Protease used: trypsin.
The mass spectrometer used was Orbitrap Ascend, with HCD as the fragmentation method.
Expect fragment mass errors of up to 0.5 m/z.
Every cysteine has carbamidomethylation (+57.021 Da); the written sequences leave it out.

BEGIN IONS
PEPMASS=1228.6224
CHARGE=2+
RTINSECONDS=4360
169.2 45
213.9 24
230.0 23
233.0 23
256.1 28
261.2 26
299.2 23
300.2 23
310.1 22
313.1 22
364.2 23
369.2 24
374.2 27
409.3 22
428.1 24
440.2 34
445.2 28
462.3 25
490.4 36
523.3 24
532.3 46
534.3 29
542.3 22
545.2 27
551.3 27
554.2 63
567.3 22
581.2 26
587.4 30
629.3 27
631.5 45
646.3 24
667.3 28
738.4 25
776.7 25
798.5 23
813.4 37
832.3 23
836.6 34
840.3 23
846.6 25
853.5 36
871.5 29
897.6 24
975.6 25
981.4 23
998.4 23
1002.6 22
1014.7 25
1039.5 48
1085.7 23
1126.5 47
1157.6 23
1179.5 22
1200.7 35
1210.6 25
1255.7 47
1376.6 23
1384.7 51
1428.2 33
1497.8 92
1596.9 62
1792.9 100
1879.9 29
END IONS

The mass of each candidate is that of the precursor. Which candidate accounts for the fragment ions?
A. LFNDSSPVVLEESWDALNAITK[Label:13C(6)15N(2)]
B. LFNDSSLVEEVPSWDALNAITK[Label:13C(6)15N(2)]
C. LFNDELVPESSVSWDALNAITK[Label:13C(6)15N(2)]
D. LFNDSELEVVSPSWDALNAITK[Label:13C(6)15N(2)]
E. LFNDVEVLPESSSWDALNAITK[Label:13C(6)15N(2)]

It is A, LFNDSSPVVLEESWDALNAITK[Label:13C(6)15N(2)]. Compare the matched b and y ions: 18 for A, 14 for B, 12 for C, 12 for D and 11 for E.

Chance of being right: 0.99
Matched peaks: {"256.1": "y2", "369.2": "y3", "440.2": "y4", "554.2": "y5", "667.3": "y6", "738.4": "y7", "853.5": "y8", "1039.5": "y9", "1126.5": "y10", "1255.7": "y11", "1384.7": "y12", "1497.8": "y13", "1596.9": "y14", "1792.9": "y16", "1879.9": "y17", "261.2": "b2", "490.4": "b4", "646.3": "b6-H2O", "233.0": "a2", "832.3": "a8"}